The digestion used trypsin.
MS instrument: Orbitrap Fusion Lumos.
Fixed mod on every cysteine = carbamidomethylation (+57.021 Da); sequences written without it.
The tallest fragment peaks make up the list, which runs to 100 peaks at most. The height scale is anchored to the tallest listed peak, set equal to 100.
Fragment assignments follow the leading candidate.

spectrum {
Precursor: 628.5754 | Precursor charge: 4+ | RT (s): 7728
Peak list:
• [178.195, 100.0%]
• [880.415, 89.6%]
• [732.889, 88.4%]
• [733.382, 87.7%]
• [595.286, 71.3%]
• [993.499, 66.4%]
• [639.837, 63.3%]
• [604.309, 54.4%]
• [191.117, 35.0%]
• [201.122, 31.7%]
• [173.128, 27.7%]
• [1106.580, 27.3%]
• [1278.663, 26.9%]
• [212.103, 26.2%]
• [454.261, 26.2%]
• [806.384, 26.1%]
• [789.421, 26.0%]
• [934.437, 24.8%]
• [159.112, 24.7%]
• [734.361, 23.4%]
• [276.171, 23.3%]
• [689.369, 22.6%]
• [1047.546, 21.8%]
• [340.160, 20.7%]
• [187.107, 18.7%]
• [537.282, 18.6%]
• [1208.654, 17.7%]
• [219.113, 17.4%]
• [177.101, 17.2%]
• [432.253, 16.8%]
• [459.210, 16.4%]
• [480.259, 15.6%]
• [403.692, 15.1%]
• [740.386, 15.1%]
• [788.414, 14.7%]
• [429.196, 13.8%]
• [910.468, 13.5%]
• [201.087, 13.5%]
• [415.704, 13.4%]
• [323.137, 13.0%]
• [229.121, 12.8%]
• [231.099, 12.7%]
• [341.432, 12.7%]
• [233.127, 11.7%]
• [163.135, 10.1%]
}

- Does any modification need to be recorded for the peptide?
  No modifications to list.

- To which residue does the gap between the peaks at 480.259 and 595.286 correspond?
  Peak-to-peak difference 115.027; matches aspartate (D), residue mass 115.027.

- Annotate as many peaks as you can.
  int SV-28 (159.112), int LS-28 (173.128), int SV (187.107), int LS (201.122), int PN (212.103), b2 (276.171), int PNQ (340.160), b7^2 (403.692), y3 (432.253), b8-17^2 (459.210), b4 (480.259), b5 (595.286), y5 (604.309), y11^2 (639.837), y12^2 (689.369), y13^2 (732.889), y14^2 (789.421), b7 (806.384), y7 (880.415), y16^2 (910.468), b8 (934.437), y8 (993.499), y9 (1106.580), y11 (1278.663)

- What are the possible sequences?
  FKGFDPNQLSVATLLFEGDREK
Certainty: 0.99